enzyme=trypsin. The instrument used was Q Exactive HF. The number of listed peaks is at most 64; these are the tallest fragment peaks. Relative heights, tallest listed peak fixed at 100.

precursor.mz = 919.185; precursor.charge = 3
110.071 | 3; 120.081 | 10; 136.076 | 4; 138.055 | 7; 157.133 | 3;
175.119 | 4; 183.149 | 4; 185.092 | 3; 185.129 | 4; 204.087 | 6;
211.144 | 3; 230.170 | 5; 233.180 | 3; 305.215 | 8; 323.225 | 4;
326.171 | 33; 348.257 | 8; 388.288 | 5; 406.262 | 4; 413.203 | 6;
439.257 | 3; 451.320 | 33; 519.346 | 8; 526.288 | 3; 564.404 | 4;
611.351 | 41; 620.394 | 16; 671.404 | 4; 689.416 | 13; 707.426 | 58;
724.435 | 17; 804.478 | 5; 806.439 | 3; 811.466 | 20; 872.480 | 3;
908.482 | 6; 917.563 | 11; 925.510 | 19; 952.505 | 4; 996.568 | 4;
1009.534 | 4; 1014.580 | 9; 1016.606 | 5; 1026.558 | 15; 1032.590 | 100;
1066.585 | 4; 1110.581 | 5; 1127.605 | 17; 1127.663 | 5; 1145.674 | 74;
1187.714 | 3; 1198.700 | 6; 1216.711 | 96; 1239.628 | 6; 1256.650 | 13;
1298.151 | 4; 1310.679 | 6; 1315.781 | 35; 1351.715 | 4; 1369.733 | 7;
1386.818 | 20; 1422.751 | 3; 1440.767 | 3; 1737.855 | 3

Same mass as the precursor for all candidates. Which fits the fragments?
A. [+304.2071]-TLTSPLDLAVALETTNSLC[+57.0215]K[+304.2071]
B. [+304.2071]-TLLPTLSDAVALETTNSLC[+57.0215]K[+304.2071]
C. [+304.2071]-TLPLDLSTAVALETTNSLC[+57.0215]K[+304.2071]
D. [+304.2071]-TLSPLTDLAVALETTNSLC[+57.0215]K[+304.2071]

The answer is A, [+304.2071]-TLTSPLDLAVALETTNSLC[+57.0215]K[+304.2071]. Matched b and y ions per candidate: 21 for A, 16 for B, 16 for C and 18 for D.

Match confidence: 99%
Assigned peaks: 1032.590 -> b7; 1216.711 -> b9; 1145.674 -> b8; 707.426 -> b4; 611.351 -> y2; 1315.781 -> b10; 451.320 -> y1; 326.171 -> internal PLD; 1386.818 -> b11; 811.466 -> y4; 925.510 -> y5; 724.435 -> y3; 1127.605 -> y7; 620.394 -> b3; 1026.558 -> y6; 689.416 -> b4-18; 1256.650 -> y8; 917.563 -> b6; 1014.580 -> b7-18; 519.346 -> b2; 305.215 -> tag ion; 1369.733 -> y9; 413.203 -> internal SPLD; 908.482 -> y5-17; 1198.700 -> b9-18; 1239.628 -> y8-17; 1127.663 -> b8-18; 1110.581 -> y7-17; 804.478 -> b5; 185.129 -> internal LA; 183.149 -> internal PL-28; 406.262 -> b1; 1009.534 -> y6-17; 1351.715 -> y9-18; 211.144 -> internal PL; 1440.767 -> y10; 1422.751 -> y10-18; 439.257 -> internal PLDL; 157.133 -> internal LA-28; 185.092 -> internal SP